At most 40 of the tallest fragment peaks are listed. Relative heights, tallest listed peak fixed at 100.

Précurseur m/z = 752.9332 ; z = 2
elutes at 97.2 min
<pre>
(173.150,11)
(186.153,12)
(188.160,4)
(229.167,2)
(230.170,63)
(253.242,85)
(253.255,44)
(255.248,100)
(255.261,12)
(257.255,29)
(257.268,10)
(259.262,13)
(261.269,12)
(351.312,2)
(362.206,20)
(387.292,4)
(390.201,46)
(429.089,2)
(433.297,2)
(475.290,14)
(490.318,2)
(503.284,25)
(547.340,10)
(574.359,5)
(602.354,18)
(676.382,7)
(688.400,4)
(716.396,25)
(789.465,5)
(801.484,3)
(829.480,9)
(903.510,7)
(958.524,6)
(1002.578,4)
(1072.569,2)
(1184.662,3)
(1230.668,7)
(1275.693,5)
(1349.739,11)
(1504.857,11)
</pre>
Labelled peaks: no assignments
Likeliest peptide: not identified
Neutral mass: 1503.852 Da

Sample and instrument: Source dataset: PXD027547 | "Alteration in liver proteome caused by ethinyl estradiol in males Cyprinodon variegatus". Taxon: Cyprinodon variegatus. The study asks how the synthetic estrogen ethinyl estradiol changes the liver proteome of adult male sheepshead minnow. Fish were exposed to 100 ng/L ethinyl estradiol or a DMSO solvent control for 7 days. Five pools per treatment, each of three fish, were labelled in one TMT10-plex set and split into 8 fractions. Sample conditions: run type: fraction series; material: liver; sex: male; TMT mix: 5 ethinyl estradiol 100 ng/L pools and 5 solvent control (DMSO) pools; time: 7 days exposure. Digestion was done with trypsin. The experiment used LTQ Orbitrap Elite as its mass spectrometer.